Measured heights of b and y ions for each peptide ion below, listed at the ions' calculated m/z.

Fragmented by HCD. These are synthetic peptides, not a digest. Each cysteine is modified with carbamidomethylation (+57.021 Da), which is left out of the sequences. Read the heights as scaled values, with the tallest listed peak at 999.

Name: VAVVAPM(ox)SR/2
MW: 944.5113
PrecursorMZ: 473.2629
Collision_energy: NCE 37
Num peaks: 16
171.113 999 b2
175.119 80 y1
253.623 157 y4++
262.151 45 y2
270.181 419 b3
289.142 44 y5++
338.676 3 y6++
369.250 20 b4
388.210 4 y7++
409.186 16 y3
440.287 2 b5
506.239 387 y4
577.276 473 y5
676.345 346 y6
775.413 88 y7
846.450 41 y8

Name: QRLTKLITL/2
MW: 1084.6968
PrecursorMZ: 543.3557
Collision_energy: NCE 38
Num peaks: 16
132.102 155 y1
233.150 747 y2
250.153 4 b4++
285.167 121 b2
314.200 60 b5++
346.234 16 y3
370.742 546 b6++
398.251 92 b3
427.285 160 b7++
477.808 39 b8++
499.299 241 b4
587.413 6 y5
627.394 999 b5
740.478 768 b6
853.562 207 b7
954.609 11 b8

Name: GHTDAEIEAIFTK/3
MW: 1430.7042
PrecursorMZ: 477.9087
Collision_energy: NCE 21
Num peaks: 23
147.113 31 y1
195.088 20 b2
248.160 13 y2
254.660 14 y4++
290.179 26 y5++
306.125 80 b6++
354.700 22 y6++
362.667 78 b7++
395.229 67 y3
411.162 22 b4
411.242 119 y7++
427.188 146 b8++
462.707 87 b9++
482.199 207 b5
508.313 85 y4
519.249 14 b10++
579.350 284 y5
611.242 999 b6
708.393 415 y6
724.326 316 b7
821.477 90 y7
853.369 71 b8
924.406 94 b9